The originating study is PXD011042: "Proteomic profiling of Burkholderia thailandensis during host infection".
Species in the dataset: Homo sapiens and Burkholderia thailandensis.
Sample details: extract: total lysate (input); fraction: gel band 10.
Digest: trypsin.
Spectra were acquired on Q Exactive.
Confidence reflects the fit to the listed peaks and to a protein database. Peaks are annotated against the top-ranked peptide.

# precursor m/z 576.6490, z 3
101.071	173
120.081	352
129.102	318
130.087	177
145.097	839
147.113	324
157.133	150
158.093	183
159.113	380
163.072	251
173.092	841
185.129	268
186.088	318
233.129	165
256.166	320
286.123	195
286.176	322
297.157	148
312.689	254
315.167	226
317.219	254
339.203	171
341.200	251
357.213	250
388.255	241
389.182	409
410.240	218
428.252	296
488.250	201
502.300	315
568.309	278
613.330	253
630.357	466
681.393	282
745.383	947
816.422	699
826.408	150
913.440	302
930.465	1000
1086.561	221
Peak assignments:
- y1 +K, 147.113
- y3 +GI, 317.219
- y3(2+), 159.113
- y4 +A, 388.255
- y5 +N, 502.300
- y6 +Q, 630.357
- y7 +D, 745.383
- y8 +A, 816.422
- y9 +N, 930.465
- y11 +GV, 1086.561
- b2 +TA, 173.092
- b3 +I, 286.176
- b4 +A, 357.213
- b5 +A, 428.252
- y1-H2O, 129.102
- y1-NH3, 130.087
- y6-NH3, 613.330
- y9-NH3, 913.440
- b4-H2O, 339.203
- b5-H2O, 410.240
- b8-H2O, 681.393
- a2, 145.097
- internal AI-CO, 157.133
- internal NA-CO, 158.093
- internal AI, 185.129
- internal NA, 186.088
- internal AIA, 256.166
- Imm-Q, 101.071
Candidates, best first:
1. TAIAALTGVNADQNAGIK - 0.99
Molecular formula: C73H126N22O26; Calculated mass: 1726.9214 Da; Mass error: +2.2 ppm; Matched intensity: 79%; Backbone bonds with an ion: 13 of 17; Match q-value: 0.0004; Species: Burkholderia thailandensis; Order not fixed by the main ion series: T1-A2, L6-T7, G8-V9, G16-I17